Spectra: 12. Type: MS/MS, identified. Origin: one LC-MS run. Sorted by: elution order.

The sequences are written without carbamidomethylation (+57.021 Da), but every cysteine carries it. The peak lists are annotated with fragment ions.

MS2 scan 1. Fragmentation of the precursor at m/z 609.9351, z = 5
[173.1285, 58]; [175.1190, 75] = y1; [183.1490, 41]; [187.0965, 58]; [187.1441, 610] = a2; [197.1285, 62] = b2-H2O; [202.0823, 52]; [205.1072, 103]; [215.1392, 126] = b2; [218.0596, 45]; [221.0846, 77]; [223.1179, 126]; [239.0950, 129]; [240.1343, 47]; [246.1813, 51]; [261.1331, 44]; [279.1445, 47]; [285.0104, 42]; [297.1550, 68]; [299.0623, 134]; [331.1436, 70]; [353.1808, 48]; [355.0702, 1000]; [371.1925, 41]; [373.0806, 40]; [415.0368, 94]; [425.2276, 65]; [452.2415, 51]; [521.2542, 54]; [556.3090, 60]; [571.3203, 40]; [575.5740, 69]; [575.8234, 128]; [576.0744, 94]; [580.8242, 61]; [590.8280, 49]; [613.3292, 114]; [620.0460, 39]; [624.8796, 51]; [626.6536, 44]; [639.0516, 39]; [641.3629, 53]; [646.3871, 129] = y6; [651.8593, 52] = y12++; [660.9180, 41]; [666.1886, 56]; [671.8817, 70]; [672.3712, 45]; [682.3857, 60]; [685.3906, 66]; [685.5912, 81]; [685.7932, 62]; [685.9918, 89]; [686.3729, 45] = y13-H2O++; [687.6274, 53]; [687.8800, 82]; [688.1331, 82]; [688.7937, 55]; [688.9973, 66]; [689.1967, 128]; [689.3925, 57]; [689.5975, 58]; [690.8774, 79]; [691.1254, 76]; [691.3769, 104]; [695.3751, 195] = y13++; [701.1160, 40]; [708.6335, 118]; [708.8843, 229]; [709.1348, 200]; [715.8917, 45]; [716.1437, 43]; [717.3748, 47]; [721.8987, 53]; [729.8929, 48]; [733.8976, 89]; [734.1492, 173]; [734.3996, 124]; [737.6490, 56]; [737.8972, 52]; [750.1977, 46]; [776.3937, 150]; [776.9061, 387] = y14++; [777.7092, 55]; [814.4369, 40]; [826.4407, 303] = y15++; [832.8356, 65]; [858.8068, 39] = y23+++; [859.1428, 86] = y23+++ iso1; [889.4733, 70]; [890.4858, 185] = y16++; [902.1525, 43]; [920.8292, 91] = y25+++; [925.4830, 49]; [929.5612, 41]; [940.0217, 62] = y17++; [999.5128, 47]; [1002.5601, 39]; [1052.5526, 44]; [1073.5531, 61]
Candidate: LTAGEGPHYKIVKVYSASRQVDSGILTR
How sure: 90%
Neutral mass: 3044.639 Da

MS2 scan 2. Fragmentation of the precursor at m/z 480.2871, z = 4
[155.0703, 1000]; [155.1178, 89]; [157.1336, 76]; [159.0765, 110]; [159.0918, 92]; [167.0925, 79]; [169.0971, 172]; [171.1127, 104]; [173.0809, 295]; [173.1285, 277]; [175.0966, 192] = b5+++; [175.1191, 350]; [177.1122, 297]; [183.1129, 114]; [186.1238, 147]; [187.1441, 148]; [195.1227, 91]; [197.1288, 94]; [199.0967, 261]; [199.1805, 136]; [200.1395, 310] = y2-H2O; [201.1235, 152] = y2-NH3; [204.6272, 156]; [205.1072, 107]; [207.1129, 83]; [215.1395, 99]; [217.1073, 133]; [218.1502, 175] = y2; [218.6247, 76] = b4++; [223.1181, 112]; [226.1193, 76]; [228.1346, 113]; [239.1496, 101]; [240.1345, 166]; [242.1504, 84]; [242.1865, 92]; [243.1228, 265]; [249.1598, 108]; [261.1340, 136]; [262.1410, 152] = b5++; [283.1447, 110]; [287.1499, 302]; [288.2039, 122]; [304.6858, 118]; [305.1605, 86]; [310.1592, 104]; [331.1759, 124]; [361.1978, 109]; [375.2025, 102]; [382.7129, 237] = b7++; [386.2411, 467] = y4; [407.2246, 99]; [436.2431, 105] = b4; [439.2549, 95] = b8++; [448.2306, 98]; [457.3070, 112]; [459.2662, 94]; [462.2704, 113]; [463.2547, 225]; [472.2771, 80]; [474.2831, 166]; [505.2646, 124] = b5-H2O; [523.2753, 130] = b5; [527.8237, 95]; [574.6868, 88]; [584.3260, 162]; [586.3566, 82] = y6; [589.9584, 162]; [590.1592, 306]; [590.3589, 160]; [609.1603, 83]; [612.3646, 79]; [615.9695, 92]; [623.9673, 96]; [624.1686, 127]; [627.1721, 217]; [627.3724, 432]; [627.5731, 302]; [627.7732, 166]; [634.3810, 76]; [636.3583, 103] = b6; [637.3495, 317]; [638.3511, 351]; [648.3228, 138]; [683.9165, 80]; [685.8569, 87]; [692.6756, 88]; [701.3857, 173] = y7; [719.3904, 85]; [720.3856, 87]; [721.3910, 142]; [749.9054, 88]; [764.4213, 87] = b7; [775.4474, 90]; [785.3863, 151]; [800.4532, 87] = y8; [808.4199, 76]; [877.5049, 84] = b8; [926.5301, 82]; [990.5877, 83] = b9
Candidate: ARAHSIQIIKVDSIPAAK
How sure: 99%
Protein's organism: Drosophila melanogaster
Neutral mass: 1917.119 Da

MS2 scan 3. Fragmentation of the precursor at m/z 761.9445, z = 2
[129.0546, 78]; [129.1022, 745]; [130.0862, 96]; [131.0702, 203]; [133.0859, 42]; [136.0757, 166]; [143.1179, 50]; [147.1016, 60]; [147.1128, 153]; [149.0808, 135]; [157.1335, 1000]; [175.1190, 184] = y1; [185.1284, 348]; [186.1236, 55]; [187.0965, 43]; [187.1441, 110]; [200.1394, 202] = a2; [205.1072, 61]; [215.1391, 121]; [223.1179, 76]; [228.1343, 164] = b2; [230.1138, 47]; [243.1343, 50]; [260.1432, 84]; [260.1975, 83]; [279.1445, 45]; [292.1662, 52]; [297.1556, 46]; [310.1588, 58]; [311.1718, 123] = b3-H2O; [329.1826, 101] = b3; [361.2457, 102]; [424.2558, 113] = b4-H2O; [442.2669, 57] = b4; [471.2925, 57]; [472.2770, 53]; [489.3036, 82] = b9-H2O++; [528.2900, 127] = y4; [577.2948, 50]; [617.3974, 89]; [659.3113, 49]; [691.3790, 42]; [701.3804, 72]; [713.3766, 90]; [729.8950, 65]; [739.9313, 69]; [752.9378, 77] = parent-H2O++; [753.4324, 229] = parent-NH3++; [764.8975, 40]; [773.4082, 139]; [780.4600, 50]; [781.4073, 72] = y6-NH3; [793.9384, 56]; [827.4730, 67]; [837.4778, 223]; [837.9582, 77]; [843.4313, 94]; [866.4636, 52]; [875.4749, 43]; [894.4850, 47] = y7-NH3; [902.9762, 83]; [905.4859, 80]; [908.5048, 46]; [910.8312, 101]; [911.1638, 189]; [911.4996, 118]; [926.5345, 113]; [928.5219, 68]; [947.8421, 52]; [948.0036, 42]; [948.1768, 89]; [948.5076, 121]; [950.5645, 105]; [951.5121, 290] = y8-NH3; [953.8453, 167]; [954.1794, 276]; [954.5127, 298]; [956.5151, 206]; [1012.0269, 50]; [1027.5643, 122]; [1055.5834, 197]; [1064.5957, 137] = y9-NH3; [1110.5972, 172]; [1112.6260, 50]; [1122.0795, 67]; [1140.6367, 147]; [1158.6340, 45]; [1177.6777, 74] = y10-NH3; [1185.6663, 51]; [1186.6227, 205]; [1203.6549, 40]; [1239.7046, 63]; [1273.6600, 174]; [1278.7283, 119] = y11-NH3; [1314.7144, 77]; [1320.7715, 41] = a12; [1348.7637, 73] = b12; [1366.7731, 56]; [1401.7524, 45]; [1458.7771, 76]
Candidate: NITLIGINRPQQR
How sure: 99%
Protein's organism: Drosophila melanogaster
Neutral mass: 1521.874 Da

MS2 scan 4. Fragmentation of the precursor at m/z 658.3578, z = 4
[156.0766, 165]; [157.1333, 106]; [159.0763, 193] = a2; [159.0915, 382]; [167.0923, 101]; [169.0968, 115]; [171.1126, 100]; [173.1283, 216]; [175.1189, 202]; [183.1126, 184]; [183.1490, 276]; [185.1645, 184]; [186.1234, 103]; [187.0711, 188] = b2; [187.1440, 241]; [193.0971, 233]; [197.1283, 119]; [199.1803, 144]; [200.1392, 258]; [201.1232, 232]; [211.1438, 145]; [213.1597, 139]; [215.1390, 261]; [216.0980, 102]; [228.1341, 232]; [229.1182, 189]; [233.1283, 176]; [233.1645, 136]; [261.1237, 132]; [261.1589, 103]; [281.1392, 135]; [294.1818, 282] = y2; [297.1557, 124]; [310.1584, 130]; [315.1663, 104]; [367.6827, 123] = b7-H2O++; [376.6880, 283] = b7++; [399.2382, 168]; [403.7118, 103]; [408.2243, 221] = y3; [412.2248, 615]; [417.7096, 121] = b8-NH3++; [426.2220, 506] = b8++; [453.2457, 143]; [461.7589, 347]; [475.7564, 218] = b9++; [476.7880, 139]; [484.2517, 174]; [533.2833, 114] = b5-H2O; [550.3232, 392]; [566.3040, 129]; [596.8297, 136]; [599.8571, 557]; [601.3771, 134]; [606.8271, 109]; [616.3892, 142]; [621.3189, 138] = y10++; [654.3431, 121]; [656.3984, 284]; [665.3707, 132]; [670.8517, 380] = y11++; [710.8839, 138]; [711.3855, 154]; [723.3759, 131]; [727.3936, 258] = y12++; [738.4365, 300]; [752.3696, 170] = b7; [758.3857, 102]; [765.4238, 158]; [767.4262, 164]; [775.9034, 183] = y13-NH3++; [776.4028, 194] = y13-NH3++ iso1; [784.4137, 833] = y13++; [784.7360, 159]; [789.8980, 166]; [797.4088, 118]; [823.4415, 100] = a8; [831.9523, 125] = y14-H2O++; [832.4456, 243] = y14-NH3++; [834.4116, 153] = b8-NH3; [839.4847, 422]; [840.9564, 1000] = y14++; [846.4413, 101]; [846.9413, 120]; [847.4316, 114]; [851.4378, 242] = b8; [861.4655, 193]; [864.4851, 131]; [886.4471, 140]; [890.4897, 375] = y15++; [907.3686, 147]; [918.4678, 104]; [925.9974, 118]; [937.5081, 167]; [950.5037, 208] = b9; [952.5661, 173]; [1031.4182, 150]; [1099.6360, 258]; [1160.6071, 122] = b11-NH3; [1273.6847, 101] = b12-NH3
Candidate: DAVKHSNVVINLVGRDFETKNFK
How sure: 90%
Neutral mass: 2629.402 Da

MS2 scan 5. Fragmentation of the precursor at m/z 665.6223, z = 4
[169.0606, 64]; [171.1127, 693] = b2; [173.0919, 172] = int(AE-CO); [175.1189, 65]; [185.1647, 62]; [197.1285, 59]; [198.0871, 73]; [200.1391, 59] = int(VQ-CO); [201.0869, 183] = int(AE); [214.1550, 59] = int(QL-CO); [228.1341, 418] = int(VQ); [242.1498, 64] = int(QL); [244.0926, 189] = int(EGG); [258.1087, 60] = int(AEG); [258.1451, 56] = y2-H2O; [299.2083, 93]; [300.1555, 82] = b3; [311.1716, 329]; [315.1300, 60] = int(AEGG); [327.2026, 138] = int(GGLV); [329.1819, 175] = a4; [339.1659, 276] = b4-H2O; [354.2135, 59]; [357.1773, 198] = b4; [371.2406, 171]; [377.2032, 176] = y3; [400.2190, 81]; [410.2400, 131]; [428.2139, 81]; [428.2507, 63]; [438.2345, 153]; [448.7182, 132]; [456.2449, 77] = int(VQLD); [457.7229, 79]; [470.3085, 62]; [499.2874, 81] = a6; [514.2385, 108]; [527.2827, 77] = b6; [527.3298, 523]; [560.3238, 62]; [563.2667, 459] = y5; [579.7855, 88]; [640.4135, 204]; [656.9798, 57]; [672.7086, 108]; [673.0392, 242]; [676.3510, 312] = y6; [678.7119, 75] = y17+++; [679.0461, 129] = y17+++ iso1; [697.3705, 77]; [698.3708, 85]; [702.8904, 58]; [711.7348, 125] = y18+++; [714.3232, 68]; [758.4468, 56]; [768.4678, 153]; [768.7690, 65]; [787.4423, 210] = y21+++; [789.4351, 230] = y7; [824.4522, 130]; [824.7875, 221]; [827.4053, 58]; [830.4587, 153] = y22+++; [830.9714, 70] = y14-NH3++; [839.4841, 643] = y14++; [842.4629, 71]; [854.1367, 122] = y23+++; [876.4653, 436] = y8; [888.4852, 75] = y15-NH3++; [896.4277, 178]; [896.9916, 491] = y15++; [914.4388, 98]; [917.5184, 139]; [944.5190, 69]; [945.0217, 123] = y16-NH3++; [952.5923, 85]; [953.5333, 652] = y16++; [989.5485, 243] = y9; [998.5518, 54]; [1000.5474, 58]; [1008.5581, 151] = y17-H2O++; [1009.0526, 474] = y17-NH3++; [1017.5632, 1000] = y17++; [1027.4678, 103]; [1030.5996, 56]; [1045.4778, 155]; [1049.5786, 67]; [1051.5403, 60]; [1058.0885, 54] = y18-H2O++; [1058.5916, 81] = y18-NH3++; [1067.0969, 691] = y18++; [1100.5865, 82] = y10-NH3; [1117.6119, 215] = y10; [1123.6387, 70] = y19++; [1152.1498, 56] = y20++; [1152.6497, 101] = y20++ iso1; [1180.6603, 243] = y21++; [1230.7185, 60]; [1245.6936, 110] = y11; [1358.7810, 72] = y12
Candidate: VAEGGLVQLDYRIKQLSLLGETEK
How sure: 99%
Neutral mass: 2658.460 Da

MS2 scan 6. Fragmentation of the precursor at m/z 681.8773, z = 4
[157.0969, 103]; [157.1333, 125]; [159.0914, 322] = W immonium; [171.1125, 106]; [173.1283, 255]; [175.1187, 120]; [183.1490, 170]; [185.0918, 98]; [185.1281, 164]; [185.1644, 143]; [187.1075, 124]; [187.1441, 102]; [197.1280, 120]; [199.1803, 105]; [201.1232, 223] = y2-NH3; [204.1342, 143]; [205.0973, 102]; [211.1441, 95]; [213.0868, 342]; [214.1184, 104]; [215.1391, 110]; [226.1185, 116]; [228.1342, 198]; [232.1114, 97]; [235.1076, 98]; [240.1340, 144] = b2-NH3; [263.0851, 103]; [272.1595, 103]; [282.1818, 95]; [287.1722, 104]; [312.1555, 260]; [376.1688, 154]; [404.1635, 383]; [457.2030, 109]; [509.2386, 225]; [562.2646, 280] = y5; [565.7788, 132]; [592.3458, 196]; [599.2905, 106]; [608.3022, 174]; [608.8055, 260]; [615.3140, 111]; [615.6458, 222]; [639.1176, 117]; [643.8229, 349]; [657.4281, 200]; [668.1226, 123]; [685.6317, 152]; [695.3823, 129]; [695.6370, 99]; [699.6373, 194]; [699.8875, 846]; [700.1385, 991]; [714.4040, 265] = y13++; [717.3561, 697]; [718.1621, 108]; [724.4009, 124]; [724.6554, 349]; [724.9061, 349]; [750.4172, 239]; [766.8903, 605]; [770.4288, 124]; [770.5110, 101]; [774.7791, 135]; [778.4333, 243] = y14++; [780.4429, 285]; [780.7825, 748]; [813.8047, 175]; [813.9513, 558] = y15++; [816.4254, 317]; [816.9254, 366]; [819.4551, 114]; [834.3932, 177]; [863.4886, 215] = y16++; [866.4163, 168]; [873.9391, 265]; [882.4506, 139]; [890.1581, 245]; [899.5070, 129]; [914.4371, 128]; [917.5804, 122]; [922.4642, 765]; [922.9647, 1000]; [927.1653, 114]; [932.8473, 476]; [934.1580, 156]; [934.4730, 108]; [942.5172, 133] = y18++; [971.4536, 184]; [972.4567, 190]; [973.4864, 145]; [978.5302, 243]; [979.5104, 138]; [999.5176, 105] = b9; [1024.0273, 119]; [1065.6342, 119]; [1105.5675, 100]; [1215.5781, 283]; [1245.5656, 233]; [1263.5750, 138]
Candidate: QKLADVWSAVAQGVEVRILVPSCAK
How sure: 90%
Protein's organism: Drosophila melanogaster
Neutral mass: 2723.480 Da

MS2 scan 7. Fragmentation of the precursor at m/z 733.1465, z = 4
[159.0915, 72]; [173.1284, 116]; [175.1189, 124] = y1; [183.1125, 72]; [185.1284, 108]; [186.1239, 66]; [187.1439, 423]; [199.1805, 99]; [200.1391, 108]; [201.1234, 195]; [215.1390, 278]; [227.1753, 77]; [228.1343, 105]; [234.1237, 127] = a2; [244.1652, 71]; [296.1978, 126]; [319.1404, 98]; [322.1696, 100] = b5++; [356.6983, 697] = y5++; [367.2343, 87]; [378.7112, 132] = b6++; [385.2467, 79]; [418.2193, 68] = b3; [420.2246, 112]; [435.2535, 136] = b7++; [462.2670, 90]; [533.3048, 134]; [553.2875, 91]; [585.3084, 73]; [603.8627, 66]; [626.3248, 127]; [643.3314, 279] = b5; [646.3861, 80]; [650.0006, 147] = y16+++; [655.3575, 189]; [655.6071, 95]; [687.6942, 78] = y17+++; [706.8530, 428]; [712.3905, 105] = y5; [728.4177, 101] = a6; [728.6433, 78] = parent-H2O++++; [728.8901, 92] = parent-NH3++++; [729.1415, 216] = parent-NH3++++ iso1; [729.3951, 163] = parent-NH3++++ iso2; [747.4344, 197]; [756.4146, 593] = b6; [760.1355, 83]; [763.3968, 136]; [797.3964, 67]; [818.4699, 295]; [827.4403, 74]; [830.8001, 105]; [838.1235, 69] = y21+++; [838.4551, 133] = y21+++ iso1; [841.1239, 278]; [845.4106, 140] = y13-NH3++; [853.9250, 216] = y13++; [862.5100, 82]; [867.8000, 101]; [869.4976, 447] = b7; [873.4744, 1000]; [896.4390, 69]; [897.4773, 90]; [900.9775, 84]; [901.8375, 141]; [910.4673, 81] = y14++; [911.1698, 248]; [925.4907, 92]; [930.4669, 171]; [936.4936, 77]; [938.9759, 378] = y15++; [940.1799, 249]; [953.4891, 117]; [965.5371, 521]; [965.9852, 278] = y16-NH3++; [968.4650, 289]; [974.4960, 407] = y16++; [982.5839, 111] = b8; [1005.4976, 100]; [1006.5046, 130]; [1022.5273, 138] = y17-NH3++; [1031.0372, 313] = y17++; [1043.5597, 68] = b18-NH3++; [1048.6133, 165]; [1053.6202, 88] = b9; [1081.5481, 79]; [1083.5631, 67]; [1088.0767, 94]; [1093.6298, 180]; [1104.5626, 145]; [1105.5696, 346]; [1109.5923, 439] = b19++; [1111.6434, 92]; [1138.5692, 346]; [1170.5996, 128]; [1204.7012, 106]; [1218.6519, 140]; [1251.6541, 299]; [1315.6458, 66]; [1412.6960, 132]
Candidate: NFRPQIIIAGISCYSRLLDYARFR
How sure: 90%
Protein's organism: Drosophila melanogaster
Neutral mass: 2928.557 Da

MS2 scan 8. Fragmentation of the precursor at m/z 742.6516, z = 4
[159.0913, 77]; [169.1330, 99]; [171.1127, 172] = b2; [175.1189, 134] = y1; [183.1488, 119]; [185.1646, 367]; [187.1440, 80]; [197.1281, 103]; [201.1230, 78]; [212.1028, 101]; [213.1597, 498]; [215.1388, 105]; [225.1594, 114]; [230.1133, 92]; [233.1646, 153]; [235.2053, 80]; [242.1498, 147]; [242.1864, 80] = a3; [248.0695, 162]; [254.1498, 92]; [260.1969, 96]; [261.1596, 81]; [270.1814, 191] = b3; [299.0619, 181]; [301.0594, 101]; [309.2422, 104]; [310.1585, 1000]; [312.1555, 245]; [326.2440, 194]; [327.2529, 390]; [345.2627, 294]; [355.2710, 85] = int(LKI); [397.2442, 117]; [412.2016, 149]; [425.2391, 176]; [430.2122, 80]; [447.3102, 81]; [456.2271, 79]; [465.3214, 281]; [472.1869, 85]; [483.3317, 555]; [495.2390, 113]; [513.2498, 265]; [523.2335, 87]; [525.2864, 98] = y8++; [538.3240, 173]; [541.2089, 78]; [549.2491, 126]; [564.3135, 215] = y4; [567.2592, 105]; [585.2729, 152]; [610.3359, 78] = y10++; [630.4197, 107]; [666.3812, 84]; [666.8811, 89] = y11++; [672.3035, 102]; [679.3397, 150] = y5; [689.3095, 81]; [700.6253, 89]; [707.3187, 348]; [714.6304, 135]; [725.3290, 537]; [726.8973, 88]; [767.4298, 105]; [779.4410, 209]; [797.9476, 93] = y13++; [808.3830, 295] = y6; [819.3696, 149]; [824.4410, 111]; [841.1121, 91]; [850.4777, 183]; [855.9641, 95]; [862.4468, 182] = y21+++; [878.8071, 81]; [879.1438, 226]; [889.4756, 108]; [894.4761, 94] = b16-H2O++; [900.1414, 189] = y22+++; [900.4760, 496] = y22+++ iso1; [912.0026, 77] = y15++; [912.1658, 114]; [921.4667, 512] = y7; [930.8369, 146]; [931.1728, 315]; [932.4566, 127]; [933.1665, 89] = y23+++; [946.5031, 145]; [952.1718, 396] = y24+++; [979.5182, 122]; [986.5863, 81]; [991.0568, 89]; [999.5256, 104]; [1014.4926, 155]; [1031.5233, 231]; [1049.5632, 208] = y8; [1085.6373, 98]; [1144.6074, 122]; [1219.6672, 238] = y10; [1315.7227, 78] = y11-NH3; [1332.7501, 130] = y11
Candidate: IGVLDESRM[+15.9949]KLDYVLGLKIEDFLER
How sure: 99%
Protein's organism: Drosophila melanogaster
Neutral mass: 2966.577 Da

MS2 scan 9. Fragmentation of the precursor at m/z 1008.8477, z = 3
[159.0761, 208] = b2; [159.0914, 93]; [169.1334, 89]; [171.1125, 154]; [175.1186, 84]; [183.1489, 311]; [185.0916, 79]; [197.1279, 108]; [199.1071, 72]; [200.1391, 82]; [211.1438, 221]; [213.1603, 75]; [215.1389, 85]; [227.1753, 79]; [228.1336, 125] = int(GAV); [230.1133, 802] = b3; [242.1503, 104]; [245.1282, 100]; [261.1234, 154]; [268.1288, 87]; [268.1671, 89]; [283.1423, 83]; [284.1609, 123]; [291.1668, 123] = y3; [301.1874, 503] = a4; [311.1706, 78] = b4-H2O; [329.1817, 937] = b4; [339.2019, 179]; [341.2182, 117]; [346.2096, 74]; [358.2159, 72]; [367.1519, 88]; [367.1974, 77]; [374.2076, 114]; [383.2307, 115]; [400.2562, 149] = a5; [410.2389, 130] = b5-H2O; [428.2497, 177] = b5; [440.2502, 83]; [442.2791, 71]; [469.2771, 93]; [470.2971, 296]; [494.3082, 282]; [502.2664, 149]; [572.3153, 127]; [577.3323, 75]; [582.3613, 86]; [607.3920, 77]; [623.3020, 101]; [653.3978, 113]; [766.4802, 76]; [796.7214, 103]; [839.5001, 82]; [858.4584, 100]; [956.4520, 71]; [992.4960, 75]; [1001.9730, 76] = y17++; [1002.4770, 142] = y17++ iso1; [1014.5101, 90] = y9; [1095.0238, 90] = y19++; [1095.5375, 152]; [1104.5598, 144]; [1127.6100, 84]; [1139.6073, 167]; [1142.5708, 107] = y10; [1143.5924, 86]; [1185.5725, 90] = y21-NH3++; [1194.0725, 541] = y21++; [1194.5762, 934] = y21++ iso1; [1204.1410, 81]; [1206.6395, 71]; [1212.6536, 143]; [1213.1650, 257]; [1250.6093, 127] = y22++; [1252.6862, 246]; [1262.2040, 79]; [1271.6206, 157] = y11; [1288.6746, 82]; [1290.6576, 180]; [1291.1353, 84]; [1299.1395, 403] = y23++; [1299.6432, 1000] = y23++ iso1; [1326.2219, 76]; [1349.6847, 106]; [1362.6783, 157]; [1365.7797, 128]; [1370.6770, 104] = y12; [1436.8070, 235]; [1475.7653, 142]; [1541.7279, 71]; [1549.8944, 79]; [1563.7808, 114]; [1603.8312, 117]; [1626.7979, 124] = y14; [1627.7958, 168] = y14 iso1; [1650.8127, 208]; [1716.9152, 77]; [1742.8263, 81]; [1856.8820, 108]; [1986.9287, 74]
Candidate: TGAVVPLPTSVFNDQQVEQAFRFMASGK
How sure: 99%
Protein's organism: Drosophila melanogaster
Neutral mass: 3023.521 Da

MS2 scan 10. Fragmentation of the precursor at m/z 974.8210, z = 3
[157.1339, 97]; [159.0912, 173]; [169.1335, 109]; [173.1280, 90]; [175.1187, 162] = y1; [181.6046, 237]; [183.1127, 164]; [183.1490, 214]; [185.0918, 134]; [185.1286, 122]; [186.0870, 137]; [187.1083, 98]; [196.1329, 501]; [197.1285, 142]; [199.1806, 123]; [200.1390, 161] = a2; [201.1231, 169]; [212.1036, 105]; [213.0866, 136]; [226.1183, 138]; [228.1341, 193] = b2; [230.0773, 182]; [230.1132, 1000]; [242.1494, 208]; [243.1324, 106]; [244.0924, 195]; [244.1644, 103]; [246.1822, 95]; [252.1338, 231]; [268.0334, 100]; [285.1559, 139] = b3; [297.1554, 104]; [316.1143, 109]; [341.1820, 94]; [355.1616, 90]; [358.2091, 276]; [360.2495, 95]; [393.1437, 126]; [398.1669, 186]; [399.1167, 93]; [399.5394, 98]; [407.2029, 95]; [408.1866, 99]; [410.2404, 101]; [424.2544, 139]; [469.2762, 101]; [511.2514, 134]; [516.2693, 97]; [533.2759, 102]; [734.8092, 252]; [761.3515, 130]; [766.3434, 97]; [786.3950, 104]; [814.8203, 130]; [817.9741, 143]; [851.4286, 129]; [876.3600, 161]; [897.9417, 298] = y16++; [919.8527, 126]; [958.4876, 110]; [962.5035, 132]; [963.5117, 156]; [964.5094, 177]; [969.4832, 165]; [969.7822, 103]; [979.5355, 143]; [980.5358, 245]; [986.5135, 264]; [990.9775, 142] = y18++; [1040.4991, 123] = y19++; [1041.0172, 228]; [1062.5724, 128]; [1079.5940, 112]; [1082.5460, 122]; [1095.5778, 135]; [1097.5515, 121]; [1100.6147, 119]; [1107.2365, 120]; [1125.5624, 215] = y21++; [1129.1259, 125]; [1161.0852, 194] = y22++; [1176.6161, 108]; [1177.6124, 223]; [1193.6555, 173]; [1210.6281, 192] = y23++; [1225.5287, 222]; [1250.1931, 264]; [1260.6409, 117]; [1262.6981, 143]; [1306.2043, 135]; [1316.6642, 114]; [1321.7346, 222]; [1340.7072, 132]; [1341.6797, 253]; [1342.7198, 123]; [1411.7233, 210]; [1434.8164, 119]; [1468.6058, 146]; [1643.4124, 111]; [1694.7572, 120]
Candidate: NIGM[+15.9949]AVAGLVADGNFVADIARQEAANYR
How sure: 90%
Protein's organism: Drosophila melanogaster
Neutral mass: 2921.441 Da
Probably mixed in: AASGDLIIIDLGSTLTNFK, charge 2, m/z 975.03; its peaks: b3 230.1132, y9 980.5358, y12 1321.7346, y13 1434.8164

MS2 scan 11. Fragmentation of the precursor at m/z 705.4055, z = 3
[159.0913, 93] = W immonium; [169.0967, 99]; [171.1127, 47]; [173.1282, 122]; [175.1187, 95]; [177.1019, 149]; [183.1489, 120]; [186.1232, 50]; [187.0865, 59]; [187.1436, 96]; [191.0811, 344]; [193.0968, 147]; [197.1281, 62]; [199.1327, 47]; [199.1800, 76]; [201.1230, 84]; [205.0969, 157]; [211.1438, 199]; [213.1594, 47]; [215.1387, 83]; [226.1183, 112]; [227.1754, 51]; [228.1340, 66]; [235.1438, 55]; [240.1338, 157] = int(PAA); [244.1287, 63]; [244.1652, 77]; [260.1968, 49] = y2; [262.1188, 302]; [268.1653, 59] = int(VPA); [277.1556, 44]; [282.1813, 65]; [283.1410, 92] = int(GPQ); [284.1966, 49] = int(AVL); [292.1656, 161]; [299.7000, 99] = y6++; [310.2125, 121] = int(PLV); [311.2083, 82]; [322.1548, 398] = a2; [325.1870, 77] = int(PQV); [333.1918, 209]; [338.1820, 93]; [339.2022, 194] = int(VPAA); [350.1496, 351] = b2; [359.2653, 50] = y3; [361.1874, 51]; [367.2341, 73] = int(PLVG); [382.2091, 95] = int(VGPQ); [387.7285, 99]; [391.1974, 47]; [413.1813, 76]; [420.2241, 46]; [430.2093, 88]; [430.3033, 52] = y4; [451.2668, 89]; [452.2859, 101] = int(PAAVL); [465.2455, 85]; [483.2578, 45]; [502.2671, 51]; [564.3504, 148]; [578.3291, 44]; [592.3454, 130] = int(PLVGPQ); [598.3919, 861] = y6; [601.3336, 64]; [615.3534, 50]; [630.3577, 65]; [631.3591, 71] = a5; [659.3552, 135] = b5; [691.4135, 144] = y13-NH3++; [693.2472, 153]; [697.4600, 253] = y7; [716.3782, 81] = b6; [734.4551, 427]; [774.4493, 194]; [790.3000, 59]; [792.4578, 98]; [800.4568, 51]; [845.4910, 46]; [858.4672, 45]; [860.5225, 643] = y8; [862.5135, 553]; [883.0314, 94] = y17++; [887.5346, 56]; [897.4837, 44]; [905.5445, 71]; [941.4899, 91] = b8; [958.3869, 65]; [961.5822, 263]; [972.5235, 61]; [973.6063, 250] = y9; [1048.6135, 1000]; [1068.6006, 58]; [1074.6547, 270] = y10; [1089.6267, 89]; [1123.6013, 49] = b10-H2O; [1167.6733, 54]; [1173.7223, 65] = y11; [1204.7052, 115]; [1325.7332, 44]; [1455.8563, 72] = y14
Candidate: YWPLVGPQVTLYVPAAVLK
How sure: 99%
Protein's organism: Drosophila melanogaster
Neutral mass: 2113.195 Da
Probably mixed in: GFGVSVQGIIIYR, charge 2, m/z 704.90; its peaks: y1 175.1187, b2 205.0969, b3 262.1188, y2 338.1820, b4 361.1874, y3 451.2668, y4 564.3504, y6 734.4551, y7 862.5135, y8 961.5822, y9 1048.6135, y11 1204.7052

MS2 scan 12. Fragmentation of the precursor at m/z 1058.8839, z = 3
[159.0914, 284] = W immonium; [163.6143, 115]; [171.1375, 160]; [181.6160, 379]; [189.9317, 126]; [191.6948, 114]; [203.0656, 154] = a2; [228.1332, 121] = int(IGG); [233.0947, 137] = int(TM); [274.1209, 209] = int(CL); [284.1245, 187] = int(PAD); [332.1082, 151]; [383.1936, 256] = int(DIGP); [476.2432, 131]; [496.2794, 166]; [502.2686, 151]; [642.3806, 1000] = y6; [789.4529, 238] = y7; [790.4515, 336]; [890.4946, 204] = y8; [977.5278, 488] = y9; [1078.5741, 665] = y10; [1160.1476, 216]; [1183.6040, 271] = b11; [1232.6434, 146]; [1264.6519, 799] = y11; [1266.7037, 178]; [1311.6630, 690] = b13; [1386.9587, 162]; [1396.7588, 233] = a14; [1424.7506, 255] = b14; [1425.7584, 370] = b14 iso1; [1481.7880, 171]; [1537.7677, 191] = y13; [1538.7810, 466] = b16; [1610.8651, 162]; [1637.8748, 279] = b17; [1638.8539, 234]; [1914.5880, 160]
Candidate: DDIGPLRTMIAGAIGGVCLWTSTFPADVIK
How sure: 90%
Neutral mass: 3173.630 Da

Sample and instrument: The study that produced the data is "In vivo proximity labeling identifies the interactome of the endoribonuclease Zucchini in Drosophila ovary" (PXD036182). Origin (species): Drosophila melanogaster. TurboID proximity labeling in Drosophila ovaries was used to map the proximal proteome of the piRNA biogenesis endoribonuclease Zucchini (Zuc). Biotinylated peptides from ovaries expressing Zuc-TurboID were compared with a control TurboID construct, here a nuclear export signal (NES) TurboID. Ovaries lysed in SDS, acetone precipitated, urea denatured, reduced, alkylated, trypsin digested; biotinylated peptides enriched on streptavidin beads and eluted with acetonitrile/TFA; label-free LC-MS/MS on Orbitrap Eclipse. Conditions of this sample: material: ovary; genotype: transgenic Zucchini-TurboID; treatment: bait: Zucchini-TurboID; extract: streptavidin-enriched biotinylated peptides. The digestion used trypsin. The instrument in this experiment was Orbitrap Eclipse; ions were fragmented by HCD.